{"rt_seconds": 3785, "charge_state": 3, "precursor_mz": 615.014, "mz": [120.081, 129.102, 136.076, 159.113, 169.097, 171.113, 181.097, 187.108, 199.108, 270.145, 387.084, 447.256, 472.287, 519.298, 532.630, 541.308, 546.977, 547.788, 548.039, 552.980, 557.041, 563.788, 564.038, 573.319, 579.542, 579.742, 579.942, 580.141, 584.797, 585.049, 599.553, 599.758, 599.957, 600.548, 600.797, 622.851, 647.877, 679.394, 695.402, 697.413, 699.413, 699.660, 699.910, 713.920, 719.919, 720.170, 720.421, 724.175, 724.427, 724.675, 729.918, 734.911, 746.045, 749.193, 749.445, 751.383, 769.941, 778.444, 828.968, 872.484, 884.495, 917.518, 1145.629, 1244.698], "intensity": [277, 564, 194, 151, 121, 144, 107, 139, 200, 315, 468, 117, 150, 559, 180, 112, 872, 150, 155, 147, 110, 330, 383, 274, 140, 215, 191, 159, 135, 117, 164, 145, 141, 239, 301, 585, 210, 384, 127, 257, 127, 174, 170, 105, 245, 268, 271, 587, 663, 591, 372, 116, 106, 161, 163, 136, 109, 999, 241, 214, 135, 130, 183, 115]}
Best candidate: VSTPTLVEVSRNLGKVGS (very high, 99%)
Modified residues: none | Chemical formula: C79H139N23O27 | Theoretical neutral mass: 1842.0211 Da | Share of listed intensity explained: 31% | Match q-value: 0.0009 | Protein: Albumin (ALB, P02768) | Location: 442-459 | Protein's organism: Homo sapiens | Observed mass: 1842.020 Da | Stretches of unproven order: E8-V9, S10-L13, G14-S18
Explained peaks: 778.444 = y15^2; 622.851 = y12^2; 519.298 = y15^3; 679.394 = y13^2; 729.918 = y14^2; 270.145 = b3-H2O; 573.319 = y11^2; 828.968 = y16^2; 872.484 = y17^2; 1145.629 = y11; 159.113 = a2; 552.980 = y16^3; 187.108 = b2; 917.518 = y9; 169.097 = b2-H2O; 447.256 = y5; 1244.698 = y12

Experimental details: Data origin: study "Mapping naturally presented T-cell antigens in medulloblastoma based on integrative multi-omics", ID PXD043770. Species: Homo sapiens. Conditions of this sample: material: brain tumor tissue; clinical group: medulloblastoma; extract: HLA class II immunoprecipitation (Tü39 and L243). Protease: none. Note that the data were acquired on Orbitrap Fusion Lumos with HCD fragmentation.